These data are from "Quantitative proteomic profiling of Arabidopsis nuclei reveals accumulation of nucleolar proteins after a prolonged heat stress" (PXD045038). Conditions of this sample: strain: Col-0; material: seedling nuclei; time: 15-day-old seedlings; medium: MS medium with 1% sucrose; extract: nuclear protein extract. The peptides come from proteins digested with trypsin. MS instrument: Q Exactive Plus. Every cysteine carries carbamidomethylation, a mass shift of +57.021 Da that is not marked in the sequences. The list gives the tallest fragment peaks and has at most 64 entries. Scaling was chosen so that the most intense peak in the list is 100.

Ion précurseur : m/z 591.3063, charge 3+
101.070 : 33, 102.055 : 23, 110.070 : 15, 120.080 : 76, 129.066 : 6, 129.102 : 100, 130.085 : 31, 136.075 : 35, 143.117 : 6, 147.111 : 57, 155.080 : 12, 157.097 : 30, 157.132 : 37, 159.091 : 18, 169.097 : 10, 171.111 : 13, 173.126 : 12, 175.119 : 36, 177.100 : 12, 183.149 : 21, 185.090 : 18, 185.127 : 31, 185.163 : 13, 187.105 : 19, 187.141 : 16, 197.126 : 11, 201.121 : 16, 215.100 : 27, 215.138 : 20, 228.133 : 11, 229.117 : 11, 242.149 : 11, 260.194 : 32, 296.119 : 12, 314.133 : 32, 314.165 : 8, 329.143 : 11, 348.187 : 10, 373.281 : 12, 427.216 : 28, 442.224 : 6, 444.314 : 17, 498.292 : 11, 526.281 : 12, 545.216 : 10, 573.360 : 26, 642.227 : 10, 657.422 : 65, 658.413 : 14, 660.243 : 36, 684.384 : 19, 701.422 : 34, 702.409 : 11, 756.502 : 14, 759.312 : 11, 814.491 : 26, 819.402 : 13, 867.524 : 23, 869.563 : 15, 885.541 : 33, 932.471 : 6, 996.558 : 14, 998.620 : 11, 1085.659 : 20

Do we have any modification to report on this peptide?
Modifications to report: none.

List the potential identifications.
VGSEGDDVQALQEALLK (secure, 99%)

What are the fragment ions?
Q immonium (101.070); E immonium (102.055); a2 (129.102); y1-NH3 (130.085); y1 (147.111); b2 (157.097); y3^2+ (187.141); y2 (260.194); internal-QEA (329.143); y3 (373.281); internal-ALQE (442.224); y4 (444.314); y9-H2O^2+ (498.292); b6 (545.216); y5 (573.360); b7-H2O (642.227); b7 (660.243); y6-NH3 (684.384); y6 (701.422); b8 (759.312); y7 (814.491); y8-H2O (867.524); y8 (885.541); y9-NH3 (996.558)